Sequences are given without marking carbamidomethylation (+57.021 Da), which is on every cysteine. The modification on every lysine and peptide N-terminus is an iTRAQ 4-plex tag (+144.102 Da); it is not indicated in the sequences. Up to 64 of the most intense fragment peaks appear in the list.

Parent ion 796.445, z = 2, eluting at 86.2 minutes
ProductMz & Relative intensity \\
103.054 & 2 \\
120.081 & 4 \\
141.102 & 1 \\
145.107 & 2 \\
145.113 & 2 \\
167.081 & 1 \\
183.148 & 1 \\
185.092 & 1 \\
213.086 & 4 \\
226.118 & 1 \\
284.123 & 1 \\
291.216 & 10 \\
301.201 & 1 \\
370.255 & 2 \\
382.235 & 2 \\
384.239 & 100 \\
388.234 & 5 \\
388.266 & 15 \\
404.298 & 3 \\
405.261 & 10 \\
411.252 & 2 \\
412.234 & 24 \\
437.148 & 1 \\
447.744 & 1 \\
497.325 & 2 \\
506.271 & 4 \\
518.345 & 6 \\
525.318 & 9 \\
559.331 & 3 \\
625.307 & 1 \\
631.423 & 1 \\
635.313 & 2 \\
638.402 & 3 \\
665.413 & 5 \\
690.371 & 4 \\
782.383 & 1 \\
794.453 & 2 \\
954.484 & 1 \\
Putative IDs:
* D(-h2o)GIILCEFINK (fairly confident, 85%)
* other (doubtful, 15%)
PTMs: dehydration on D1 | Chemical formula: C67[13C]6H118N16[15N]2O19S | Monoisotopic mass: 1590.8683 Da | Cleavages seen: 8 of 10 | Organism: Homo sapiens | Measured neutral mass: 1590.875 Da
Ion assignments: 291.216 (y1+), 405.261 (y2+), 518.345 (y3+), 665.413 (y4+), 794.453 (y5+), 954.484 (y6+), 412.234 (b3+), 525.318 (b4+), 638.402 (b5+), 388.234 (y2-NH3+), 384.239 (a3+), 497.325 (a4+), 437.148 (CEF internal), 120.081 (F immonium)

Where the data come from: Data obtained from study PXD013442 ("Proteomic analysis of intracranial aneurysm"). In terms of species, the sample is from Homo sapiens. Pooled tissue disrupted in liquid nitrogen, lysed in 0.5% SDS/100 mM TEAB, BCA assay; serum pooled and depleted with MARS-14 column; iTRAQ labelling; LC-MS/MS on LTQ Orbitrap. Sample conditions: material: brain vessel tissue; groups in itraq mix: control and three intracranial aneurysm subgroups (pooled). Proteins were digested with trypsin. The fragmentation method was HCD, and the measurements were made on LTQ Orbitrap.